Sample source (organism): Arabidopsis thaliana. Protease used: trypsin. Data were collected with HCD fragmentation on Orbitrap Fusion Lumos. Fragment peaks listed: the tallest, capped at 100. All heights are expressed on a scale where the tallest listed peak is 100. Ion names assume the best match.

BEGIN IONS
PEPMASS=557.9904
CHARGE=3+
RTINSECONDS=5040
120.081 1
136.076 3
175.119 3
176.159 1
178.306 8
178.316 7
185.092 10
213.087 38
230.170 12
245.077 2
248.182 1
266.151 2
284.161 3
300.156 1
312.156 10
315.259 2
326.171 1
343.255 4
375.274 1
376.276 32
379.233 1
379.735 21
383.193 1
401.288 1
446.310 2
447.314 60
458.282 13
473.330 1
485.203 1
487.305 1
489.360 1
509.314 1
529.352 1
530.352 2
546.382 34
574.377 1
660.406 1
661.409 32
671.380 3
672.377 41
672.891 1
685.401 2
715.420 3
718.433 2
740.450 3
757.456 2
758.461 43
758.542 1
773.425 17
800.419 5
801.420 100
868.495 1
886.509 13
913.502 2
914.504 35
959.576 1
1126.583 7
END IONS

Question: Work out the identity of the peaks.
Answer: 376.276 (y1+), 447.314 (y2+), 546.382 (y3+), 661.409 (y4+), 758.461 (y5+), 379.735 (y5++), 343.255 (b1+), 458.282 (b2+), 672.377 (b4+), 801.420 (b5+), 914.504 (b6+), 1126.583 (b8+), 740.450 (y5-H2O+), 315.259 (a1+), 529.352 (a3+), 773.425 (a5+), 886.509 (a6+), 185.092 (internal PD-CO), 213.087 (internal PD), 245.077 (internal DE), 312.156 (internal PDV), 326.171 (internal LPD), 383.193 (internal PDVA), 230.170 (whole tag)

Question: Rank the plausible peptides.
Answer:
- (tmt)-LDVDELPDVAK(tmt), 99%

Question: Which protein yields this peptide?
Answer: Thioredoxin H2 (TRX2, Q38879), residues 84 to 94 (shared; other genes: 2).

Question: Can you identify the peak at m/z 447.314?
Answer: The ion observed at m/z 447.314 is y2+. It represents the last 2 residues (AK), charge 1+.